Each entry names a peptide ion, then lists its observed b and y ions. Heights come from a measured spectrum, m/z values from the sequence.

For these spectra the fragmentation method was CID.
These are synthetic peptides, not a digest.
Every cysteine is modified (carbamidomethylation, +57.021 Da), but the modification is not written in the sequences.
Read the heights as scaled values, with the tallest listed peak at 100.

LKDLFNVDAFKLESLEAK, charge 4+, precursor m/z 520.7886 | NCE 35
218.150|3 "y2";
230.642|1 "y4^2";
242.186|2 "b2";
274.158|1 "y5^2";
306.515|1 "y8^3";
309.186|2 "b5^2";
347.193|1 "y3";
355.538|1 "y9^3";
366.208|6 "b6^2";
379.217|2 "y10^3";
395.221|1 "y7^2";
415.742|11 "b7^2";
417.559|3 "y11^3";
431.240|1 "b11^3";
450.582|8 "y12^3";
459.269|4 "y8^2";
460.277|1 "y4";
470.297|3 "b4";
473.256|11 "b8^2";
488.596|5 "y13^3";
508.774|2 "b9^2";
511.949|6 "b13^3";
532.803|12 "y9^2";
537.619|3 "y14^3";
547.309|2 "y5";
568.322|30 "y10^2";
575.314|1 "y15^3";
578.654|1 "b15^3";
582.308|1 "b10^2";
613.656|1 "y16^3";
617.366|8 "b5";
625.835|100 "y11^2";
645.347|1 "b17^3";
646.356|1 "b11^2";
656.354|7 "y17^3";
675.369|17 "y12^2";
676.351|4 "y6";
731.409|8 "b6";
732.391|10 "y13^2";
789.435|1 "y7";
805.925|1 "y14^2";
810.935|1 "b14^2";
830.477|2 "b7";
867.477|1 "b15^2";
917.530|1 "y8";
945.504|1 "b8";
1064.599|1 "y9";
1163.609|1 "b10"

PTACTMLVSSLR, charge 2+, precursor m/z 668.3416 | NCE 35
199.108|6 "b2";
270.145|9 "b3";
288.203|5 "y2";
375.235|24 "y3";
403.234|1 "y7^2";
430.175|15 "b4";
462.267|100 "y4";
531.223|7 "b5";
533.773|17 "y9^2";
561.336|75 "y5";
569.291|2 "y10^2";
662.264|5 "b6";
674.420|51 "y6";
775.348|27 "b7";
805.460|59 "y7";
874.416|33 "b8";
906.508|70 "y8";
961.448|12 "b9";
1048.480|2 "b10";
1066.538|53 "y9";
1137.575|99 "y10";
1161.564|2 "b11";
1238.623|23 "y11"

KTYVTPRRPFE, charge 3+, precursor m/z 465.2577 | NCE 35
148.060|1 "y1";
197.110|1 "b3^2";
230.150|1 "b2";
274.645|1 "y4^2";
295.129|1 "y2";
297.168|1 "b5^2";
392.182|1 "y3";
393.213|1 "b3";
401.222|1 "y6^2";
423.745|1 "b7^2";
451.746|2 "y7^2";
492.282|1 "b4";
501.280|6 "y8^2";
501.796|6 "b8^2";
548.283|1 "y4";
582.812|36 "y9^2";
593.329|1 "b5";
633.336|100 "y10^2";
704.384|1 "y5";
801.437|1 "y6";
902.484|1 "y7";
1001.553|1 "y8"

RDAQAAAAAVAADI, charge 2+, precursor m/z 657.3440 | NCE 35
247.129|8 "y2";
272.135|1 "b2";
318.166|4 "y3";
342.675|1 "b7^2";
343.172|2 "b3";
378.193|4 "b8^2";
389.203|20 "y4";
413.712|18 "b9^2";
463.246|61 "b10^2";
471.231|3 "b4";
488.271|15 "y5";
498.765|100 "b11^2";
534.283|69 "b12^2";
542.268|7 "b5";
559.309|10 "y6";
591.797|89 "b13^2";
613.305|19 "b6";
630.346|9 "y7";
684.342|14 "b7";
701.383|5 "y8";
755.379|20 "b8";
772.420|2 "y9";
826.417|38 "b9";
843.457|2 "y10";
925.485|65 "b10";
971.516|1 "y11";
996.522|14 "b11";
1042.553|1 "y12";
1067.559|7 "b12";
1157.580|1 "y13";
1182.586|3 "b13"

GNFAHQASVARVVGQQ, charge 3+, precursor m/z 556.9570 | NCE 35
172.072|1 "b2";
264.122|1 "b5^2";
275.135|2 "y2";
319.140|1 "b3";
328.151|1 "b6^2";
332.156|23 "y3";
363.670|1 "b7^2";
379.219|1 "y7^2";
390.177|1 "b4";
407.186|1 "b8^2";
428.754|1 "y8^2";
431.225|3 "y4";
456.720|3 "b9^2";
472.270|1 "y9^2";
492.238|2 "b10^2";
507.788|1 "y10^2";
527.236|1 "b5";
530.293|2 "y5";
570.289|7 "b11^2";
619.823|17 "b12^2";
655.295|3 "b6";
669.357|100 "b13^2";
675.865|1 "y13^2";
686.394|2 "y6";
697.868|22 "b14^2";
726.332|1 "b7";
749.400|2 "y14^2";
757.432|2 "y7";
761.897|78 "b15^2";
806.421|1 "y15^2";
813.364|1 "b8";
856.500|1 "y8";
912.432|1 "b9";
943.532|1 "y9";
983.469|1 "b10"

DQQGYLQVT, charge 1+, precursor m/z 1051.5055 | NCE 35
347.193|1 "y3";
372.151|1 "b3";
429.173|1 "b4";
460.277|3 "y4";
592.236|5 "b5";
623.340|1 "y5";
680.361|2 "y6";
705.320|14 "b6";
808.420|6 "y7";
833.379|22 "b7";
932.447|100 "b8";
936.479|2 "y8"